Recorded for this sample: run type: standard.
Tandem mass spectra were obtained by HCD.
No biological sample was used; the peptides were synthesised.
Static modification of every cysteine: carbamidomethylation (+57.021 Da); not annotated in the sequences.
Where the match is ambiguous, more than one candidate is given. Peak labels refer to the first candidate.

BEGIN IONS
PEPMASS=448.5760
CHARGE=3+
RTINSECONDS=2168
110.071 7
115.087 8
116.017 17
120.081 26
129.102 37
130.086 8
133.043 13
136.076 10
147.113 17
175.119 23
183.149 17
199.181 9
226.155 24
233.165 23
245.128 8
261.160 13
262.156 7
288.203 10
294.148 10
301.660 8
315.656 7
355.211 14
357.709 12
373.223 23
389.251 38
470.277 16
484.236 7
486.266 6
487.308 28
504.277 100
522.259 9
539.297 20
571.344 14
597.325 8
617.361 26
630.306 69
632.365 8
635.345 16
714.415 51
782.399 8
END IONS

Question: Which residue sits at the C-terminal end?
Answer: Arginine, R.

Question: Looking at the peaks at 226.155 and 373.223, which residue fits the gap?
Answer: The interval measures 147.068 and matches phenylalanine (F), residue mass 147.068.

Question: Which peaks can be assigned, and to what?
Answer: 175.119 is y1 +R; 288.203 is y2 +L; 389.251 is y3 +T; 504.277 is y4 +D; 617.361 is y5 +L; 714.415 is y6 +P; 357.709 is y6^2; 226.155 is b2 +KP; 373.223 is b3 +F; 470.277 is b4 +P; 630.306 is b5 +C; 315.656 is b5^2; 486.266 is y4-18; 355.211 is b3-18; 245.128 is int. PF; 120.081 is imm. F; 133.043 is imm. C(cam)

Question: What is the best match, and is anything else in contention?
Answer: KPFPCPLDTLR
Confidence: 99%
Lower-ranked matches: none

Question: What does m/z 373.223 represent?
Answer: At m/z 373.223 the ion is b3, which denotes the first 3 residues (KPF), charge 1+.

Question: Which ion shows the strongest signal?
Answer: m/z 504.277 is assigned as y4, that is, the last 4 residues (DTLR), charge 1+.

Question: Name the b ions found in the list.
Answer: b2, b3, b4 and b5.

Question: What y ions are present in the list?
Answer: y1, y2, y3, y4, y5 and y6.